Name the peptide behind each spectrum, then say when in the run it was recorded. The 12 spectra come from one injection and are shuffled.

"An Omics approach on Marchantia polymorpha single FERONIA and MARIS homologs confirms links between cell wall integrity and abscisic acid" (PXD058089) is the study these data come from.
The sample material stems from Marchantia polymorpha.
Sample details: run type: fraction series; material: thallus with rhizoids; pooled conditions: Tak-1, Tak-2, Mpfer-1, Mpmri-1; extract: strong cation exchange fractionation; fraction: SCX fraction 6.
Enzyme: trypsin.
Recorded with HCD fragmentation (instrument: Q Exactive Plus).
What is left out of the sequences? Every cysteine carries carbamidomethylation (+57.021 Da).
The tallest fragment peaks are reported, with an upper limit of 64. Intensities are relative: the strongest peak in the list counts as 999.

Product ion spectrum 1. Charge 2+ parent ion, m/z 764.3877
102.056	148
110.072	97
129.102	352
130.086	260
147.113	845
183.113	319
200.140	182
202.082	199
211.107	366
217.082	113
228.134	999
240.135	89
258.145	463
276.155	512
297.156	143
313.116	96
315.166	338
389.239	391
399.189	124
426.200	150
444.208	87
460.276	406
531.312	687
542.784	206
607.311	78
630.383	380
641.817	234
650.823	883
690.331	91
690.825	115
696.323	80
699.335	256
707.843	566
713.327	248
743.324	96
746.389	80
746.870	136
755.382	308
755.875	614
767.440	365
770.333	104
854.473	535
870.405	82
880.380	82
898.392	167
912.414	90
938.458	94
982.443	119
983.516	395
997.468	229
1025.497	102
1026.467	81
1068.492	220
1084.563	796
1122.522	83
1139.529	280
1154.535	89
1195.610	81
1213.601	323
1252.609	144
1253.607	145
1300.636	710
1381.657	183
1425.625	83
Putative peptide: LNSETESHVAALEK (confidence 0.99)
Identified fragments: 228.134: b2, 650.823: y12^2, 147.113: y1, 1084.563: y10, 1300.636: y12, 531.312: y5, 755.875: precursor-NH3^2, 707.843: y13^2, 854.473: y8, 276.155: y2, 258.145: y2-H2O, 460.276: y4, 983.516: y9, 389.239: y3, 630.383: y6, 211.107: b2-NH3, 767.440: y7, 129.102: y1-H2O, 315.166: b3, 1213.601: y11, 755.382: precursor-H2O^2, 1139.529: b11, 130.086: y1-NH3, 699.335: y13-NH3^2, 641.817: y12-H2O^2, 1068.492: b10, 542.784: y10^2, 202.082: internal-NS, 1381.657: b13, 200.140: a2, 898.392: b8, 426.200: b4-H2O, 102.056: E immonium, 1253.607: b12 isotope, 1252.609: b12, 297.156: b3-H2O, 217.082: internal-SE, 110.072: H immonium, 743.324: b7-H2O, 444.208: b4, 880.380: b8-H2O, 607.311: y11^2
tR = 39.6 min

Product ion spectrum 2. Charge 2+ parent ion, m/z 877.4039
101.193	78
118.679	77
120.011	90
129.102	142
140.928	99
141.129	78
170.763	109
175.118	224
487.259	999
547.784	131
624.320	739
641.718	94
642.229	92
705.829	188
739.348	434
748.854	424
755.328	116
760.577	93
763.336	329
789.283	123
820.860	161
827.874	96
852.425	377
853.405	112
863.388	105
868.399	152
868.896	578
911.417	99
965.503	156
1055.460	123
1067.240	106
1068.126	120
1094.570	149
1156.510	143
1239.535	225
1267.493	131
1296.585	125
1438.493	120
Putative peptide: LDDNSDELLDHPSQR (confidence 0.99)
Identified fragments: 487.259: y4, 624.320: y5, 868.896: precursor-NH3^2, 739.348: y6, 852.425: y7, 763.336: y13^2, 175.118: y1, 705.829: y12^2, 820.860: y14^2, 965.503: y8, 868.399: precursor-H2O^2, 1094.570: y9, 547.784: y9^2, 789.283: b7, 642.229: b6-H2O
tR = 47.7 min

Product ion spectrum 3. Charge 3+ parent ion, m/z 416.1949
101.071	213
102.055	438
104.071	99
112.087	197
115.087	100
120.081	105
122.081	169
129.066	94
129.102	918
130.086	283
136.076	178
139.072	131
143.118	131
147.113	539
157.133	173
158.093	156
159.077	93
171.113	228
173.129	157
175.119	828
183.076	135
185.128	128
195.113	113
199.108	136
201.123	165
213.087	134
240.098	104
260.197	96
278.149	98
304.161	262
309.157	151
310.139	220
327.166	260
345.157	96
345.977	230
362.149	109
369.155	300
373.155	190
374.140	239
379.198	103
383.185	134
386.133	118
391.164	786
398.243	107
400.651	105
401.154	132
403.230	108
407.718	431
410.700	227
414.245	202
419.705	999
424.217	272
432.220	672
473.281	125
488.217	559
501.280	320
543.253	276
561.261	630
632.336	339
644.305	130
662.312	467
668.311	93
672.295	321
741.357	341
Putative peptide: KM[Oxidation]DPPTEQER (confidence 0.99)
Identified fragments: 419.705: y7-H2O^2, 175.119: y1, 391.164: b3, 432.220: y3, 561.261: y4, 488.217: b4, 662.312: y5, 102.055: E immonium, 741.357: y6-H2O, 543.253: y4-H2O, 424.217: b4-CH4SO, 304.161: y2, 327.166: b3-CH4SO, 374.140: b3-NH3, 171.113: internal-PT-CO, 310.139: internal-DPP, 101.071: Q immonium, 112.087: R-NH3 immonium, 373.155: b3-H2O, 158.093: y1-NH3, 199.108: internal-PT, 213.087: internal-DP, 644.305: y5-H2O, 195.113: internal-PP, 668.311: b6-H2O
tR = 9.3 min

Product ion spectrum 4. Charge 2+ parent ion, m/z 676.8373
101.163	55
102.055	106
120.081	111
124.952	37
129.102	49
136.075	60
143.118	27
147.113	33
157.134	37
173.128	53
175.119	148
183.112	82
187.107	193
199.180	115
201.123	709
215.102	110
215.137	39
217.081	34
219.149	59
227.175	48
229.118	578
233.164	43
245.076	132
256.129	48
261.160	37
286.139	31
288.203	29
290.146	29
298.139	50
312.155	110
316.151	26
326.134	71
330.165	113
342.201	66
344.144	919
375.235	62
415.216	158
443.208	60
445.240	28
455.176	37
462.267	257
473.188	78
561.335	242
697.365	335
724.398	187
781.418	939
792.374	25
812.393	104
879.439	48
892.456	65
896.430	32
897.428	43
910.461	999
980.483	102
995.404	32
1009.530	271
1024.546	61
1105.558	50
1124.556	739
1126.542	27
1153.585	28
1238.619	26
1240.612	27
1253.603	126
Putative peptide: VEDVEGYVSSLR (confidence 0.99)
Identified fragments: 910.461: y8, 781.418: y7, 344.144: b3, 1124.556: y10, 201.123: a2, 229.118: b2, 1009.530: y9, 462.267: y4, 561.335: y5, 187.107: internal-VS, 724.398: y6, 175.119: y1, 245.076: internal-ED, 1253.603: y11, 215.102: internal-DV, 102.055: E immonium, 473.188: internal-EDVE, 326.134: b3-H2O, 892.456: y8-H2O, 375.235: y3, 136.075: Y immonium, 217.081: internal-ED-CO, 286.139: internal-VEG, 288.203: y2, 445.240: y4-NH3, 316.151: a3
tR = 76.3 min

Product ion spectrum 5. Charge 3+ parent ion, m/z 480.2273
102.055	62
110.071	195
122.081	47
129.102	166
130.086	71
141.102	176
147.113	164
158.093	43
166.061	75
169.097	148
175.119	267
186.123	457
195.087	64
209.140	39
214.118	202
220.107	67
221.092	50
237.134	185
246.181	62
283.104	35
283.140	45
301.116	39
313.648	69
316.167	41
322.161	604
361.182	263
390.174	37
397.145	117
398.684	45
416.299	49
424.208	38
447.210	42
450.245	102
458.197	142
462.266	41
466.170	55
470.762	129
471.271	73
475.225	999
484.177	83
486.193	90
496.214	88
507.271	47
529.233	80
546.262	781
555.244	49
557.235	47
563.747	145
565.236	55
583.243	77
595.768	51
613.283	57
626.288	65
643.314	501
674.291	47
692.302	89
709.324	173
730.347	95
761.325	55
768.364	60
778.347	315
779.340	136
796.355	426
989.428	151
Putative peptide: NVVHGSDSPANGER (confidence 0.99)
Identified fragments: 475.225: y4, 546.262: y5, 322.161: y6^2, 643.314: y6, 186.123: a2, 796.355: b8, 778.347: b8-H2O, 175.119: y1, 361.182: y3, 214.118: b2, 110.071: H immonium, 237.134: internal-VH, 141.102: internal-PA-CO, 709.324: b7, 989.428: y10, 169.097: internal-PA, 563.747: y11^2, 458.197: y4-NH3, 397.145: internal-HGSD, 450.245: b4, 730.347: y7, 692.302: b7-NH3, 529.233: y5-NH3, 313.648: y6-NH3^2, 626.288: y6-NH3, 195.087: internal-HG, 102.055: E immonium, 768.364: a8, 613.283: y12^2, 507.271: b5, 283.140: internal-PAN, 398.684: b8^2, 158.093: y1-NH3, 447.210: b9^2, 301.116: internal-NGE, 209.140: internal-VH-CO, 283.104: internal-NGE-H2O
tR = 13.9 min

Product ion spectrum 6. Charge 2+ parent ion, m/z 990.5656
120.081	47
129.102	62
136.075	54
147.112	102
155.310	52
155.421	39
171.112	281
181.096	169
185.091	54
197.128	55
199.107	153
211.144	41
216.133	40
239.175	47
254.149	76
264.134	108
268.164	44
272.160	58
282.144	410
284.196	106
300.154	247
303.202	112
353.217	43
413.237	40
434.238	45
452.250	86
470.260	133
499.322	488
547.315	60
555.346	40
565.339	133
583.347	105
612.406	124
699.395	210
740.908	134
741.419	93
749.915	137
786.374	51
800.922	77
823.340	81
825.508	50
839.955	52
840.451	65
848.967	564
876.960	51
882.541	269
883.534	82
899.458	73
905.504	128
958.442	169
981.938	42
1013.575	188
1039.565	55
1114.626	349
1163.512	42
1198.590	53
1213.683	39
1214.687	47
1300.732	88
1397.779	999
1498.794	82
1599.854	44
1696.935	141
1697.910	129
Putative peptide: VALPTTPSVTMGGGVLPVGVK (confidence 0.99)
Identified fragments: 1397.779: y15, 848.967: y18^2, 499.322: y5, 282.144: internal-PTT-H2O, 1114.626: y12, 171.112: b2, 882.541: y10, 300.154: internal-PTT, 699.395: y15^2, 1013.575: y11, 181.096: internal-PT-H2O, 199.107: internal-PT, 1696.935: y18, 749.915: y16^2, 740.908: y16-H2O^2, 565.339: b6-H2O, 905.504: y19^2, 612.406: y6, 303.202: y3, 284.196: b3, 583.347: b6, 147.112: y1, 1300.732: y14, 254.149: internal-PVG, 840.451: y18-NH3^2, 129.102: y1-H2O, 197.128: internal-PV, 185.091: internal-PS, 839.955: y18-H2O^2, 825.508: y9, 1214.687: y13 isotope, 1599.854: y17, 353.217: internal-PVGV, 211.144: internal-LP, 555.346: a6, 413.237: internal-LPTT, 1213.683: y13
tR = 86.7 min

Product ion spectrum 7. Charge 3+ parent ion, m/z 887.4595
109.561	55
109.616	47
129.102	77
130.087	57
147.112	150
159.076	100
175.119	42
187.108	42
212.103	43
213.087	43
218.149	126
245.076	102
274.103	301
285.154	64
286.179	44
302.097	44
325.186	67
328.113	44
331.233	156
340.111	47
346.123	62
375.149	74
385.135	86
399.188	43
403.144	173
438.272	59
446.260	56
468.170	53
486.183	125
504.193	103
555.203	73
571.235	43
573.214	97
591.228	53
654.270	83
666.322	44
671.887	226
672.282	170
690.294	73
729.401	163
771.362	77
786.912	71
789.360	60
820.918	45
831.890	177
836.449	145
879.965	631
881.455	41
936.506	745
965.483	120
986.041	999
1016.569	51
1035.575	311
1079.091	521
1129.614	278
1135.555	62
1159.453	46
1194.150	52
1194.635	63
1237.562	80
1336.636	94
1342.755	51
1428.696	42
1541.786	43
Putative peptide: TGDETSVVISVDDGIRPTTSLADLAK (confidence 0.99)
Identified fragments: 986.041: y19^2, 936.506: y18^2, 879.965: y17^2, 1079.091: y21^2, 1035.575: y20^2, 274.103: b3, 1129.614: y22^2, 671.887: y13^2, 403.144: b4, 672.282: b7-H2O, 729.401: y14^2, 331.233: y3, 147.112: y1, 836.449: y16^2, 218.149: y2, 486.183: b5-H2O, 504.193: b5, 245.076: internal-DE, 159.076: b2, 573.214: b6-H2O, 385.135: b4-H2O, 129.102: y1-H2O, 375.149: a4, 690.294: b7, 786.912: y15^2, 346.123: internal-DET, 789.360: b8, 130.087: y1-NH3, 446.260: y4, 591.228: b6, 1016.569: y10, 1342.755: y13, 328.113: internal-DET-H2O, 302.097: internal-GDE, 187.108: internal-SV, 881.455: precursor-H2O^3
tR = 85.1 min

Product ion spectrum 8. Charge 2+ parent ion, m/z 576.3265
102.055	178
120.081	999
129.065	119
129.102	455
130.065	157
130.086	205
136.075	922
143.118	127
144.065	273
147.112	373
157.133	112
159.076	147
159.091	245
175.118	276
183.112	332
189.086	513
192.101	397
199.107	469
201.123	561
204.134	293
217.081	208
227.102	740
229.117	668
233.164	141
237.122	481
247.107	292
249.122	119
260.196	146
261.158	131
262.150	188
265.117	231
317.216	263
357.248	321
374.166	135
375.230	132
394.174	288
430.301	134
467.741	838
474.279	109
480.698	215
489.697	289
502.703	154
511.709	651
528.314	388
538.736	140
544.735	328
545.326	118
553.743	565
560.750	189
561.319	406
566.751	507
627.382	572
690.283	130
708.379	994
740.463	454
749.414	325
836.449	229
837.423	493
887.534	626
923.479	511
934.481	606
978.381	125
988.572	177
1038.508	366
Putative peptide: YTFLVGNPIK (confidence 0.99)
Identified fragments: 120.081: F immonium, 136.075: Y immonium, 887.534: y8, 627.382: y6, 237.122: a2, 129.102: y1-H2O, 740.463: y7, 528.314: y5, 147.112: y1, 357.248: y3, 247.107: b2-H2O, 394.174: b3-H2O, 265.117: b2, 130.086: y1-NH3, 988.572: y9, 260.196: y2
tR = 78.9 min

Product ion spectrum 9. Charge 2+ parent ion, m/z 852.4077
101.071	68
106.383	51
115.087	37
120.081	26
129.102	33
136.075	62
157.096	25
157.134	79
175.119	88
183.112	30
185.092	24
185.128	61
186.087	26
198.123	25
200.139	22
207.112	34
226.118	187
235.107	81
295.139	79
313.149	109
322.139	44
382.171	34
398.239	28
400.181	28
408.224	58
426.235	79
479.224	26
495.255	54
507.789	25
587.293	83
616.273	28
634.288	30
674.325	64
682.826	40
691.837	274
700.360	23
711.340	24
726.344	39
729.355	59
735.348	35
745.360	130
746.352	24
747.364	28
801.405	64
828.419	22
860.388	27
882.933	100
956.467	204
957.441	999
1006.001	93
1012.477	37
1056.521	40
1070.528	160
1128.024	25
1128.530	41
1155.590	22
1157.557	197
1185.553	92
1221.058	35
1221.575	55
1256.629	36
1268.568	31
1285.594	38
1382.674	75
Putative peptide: YASPQSLPDASPWER (confidence 0.99)
Identified fragments: 957.441: y8, 691.837: y12^2, 1157.557: y10, 226.118: internal-PQ, 1070.528: y9, 745.360: y6, 313.149: internal-SPQ, 175.119: y1, 587.293: y4, 235.107: b2, 426.235: internal-PQSL, 295.139: internal-SPQ-H2O, 1382.674: y12, 101.071: Q immonium, 674.325: y5, 136.075: Y immonium, 729.355: b7-H2O, 322.139: b3, 682.826: y12-H2O^2, 726.344: y13-H2O^2, 1012.477: b10-H2O, 735.348: y13^2, 207.112: a2, 634.288: b6, 400.181: internal-SPQS, 747.364: b7, 616.273: b6-H2O, 860.388: y7, 479.224: y8^2, 157.096: internal-SP-CO, 198.123: internal-PQ-CO, 185.092: internal-SP
tR = 73.9 min

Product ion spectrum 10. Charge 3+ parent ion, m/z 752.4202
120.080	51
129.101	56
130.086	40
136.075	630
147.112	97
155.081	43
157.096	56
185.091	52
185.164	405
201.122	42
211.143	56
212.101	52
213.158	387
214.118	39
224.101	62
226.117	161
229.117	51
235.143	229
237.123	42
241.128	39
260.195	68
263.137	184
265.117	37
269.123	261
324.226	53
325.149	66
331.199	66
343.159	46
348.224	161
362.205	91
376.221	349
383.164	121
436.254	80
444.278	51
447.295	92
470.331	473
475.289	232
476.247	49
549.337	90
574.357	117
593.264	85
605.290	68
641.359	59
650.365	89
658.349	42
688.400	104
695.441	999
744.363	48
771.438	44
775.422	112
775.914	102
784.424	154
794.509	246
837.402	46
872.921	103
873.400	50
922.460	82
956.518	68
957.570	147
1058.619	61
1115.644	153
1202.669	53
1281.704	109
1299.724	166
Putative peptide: LVYVVNPGNPSGTYVPQPLLK (confidence 0.99)
Identified fragments: 695.441: y6, 136.075: Y immonium, 470.331: y4, 185.164: a2, 213.158: b2, 376.221: b3, 269.123: internal-NPG, 794.509: y7, 475.289: b4, 235.143: internal-VY-CO, 263.137: internal-VY, 1299.724: y12, 348.224: y6^2, 226.117: internal-PQ, 784.424: y15^2, 1115.644: y10, 957.570: y8, 383.164: internal-NPGN, 574.357: b5, 775.422: y15-H2O^2, 1281.704: y12-H2O, 688.400: b6, 775.914: y15-NH3^2, 147.112: y1, 447.295: a4, 362.205: internal-VYV, 549.337: internal-PQPLL, 650.365: y12^2, 436.254: internal-PQPL, 605.290: internal-PSGTYV, 260.195: y2, 956.518: b9, 1058.619: y9, 641.359: y12-H2O^2, 129.101: y1-H2O, 157.096: internal-PS-CO, 211.143: internal-PL, 324.226: internal-PLL, 1202.669: y11, 212.101: internal-NP, 185.091: internal-PS, 476.247: internal-YVVN, 343.159: internal-PSGT, 155.081: internal-PG, 237.123: internal-TY-CO, 130.086: y1-NH3, 214.118: internal-VN, 265.117: internal-TY
tR = 85.7 min

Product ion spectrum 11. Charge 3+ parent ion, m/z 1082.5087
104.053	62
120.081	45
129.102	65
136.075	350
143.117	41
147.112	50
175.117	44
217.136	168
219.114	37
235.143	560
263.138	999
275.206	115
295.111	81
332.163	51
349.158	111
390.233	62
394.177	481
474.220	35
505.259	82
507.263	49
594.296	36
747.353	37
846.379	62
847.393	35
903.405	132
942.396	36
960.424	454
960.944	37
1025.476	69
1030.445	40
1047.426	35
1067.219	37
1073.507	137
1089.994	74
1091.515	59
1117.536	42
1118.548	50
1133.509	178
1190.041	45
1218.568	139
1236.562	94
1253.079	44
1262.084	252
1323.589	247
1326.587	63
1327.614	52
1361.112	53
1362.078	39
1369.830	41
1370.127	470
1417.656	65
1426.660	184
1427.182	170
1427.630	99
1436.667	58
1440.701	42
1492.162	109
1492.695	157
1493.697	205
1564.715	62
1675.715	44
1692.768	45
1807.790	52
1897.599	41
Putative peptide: VYMISESGLSEELDQAGISYIGGPEDDDKK (confidence 0.99)
Identified fragments: 263.138: b2, 235.143: a2, 394.177: b3, 1370.127: y26^2, 960.424: y9, 136.075: Y immonium, 1262.084: y24^2, 1323.589: y12, 1493.697: y14, 1426.660: y27^2, 1133.509: y21^2, 1218.568: y23^2, 1073.507: y10, 903.405: y8, 275.206: y2, 1492.162: y28^2, 1236.562: y11, 505.259: y4, 295.111: internal-YM, 1089.994: y20^2, 1025.476: y19^2, 129.102: y1-H2O, 1417.656: y27-H2O^2, 1326.587: y25^2, 1564.715: y29-H2O^2, 846.379: y7, 390.233: y3, 104.053: M immonium, 1436.667: y13, 1361.112: y26-H2O^2, 1807.790: y17, 332.163: internal-MIS, 147.112: y1, 507.263: b4, 1190.041: y22^2, 1692.768: y16, 1253.079: y24-H2O^2, 747.353: y14^2, 960.944: y18^2, 942.396: y9-H2O, 594.296: b5
tR = 90.0 min

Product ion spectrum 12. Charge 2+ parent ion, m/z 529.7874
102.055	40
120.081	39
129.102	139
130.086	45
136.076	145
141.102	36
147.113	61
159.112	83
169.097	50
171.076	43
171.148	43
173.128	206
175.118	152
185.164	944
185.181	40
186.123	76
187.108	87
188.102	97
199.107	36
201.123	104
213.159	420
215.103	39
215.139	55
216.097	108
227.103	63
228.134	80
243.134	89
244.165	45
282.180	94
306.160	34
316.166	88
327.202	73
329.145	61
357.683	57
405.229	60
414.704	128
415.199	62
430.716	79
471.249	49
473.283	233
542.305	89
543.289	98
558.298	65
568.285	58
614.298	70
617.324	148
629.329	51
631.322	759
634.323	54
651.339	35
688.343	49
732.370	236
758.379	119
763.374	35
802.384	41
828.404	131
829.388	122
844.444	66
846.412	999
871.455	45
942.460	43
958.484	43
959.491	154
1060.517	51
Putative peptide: VLNTPEVMR (confidence 0.99)
Identified fragments: 846.412: y7, 185.164: a2, 631.322: y5, 213.159: b2, 732.370: y6, 959.491: y8, 175.118: y1, 828.404: y7-H2O, 414.704: y7-H2O^2, 829.388: y7-NH3, 216.097: internal-NT, 188.102: internal-NT-CO, 316.166: y5^2, 228.134: internal-LN, 327.202: b3, 614.298: y5-NH3, 227.103: internal-PE, 415.199: y7-NH3^2, 405.229: y3, 357.683: y6-H2O^2, 471.249: y8-H2O^2, 102.055: E immonium, 199.107: internal-TP, 306.160: y2
tR = 51.2 min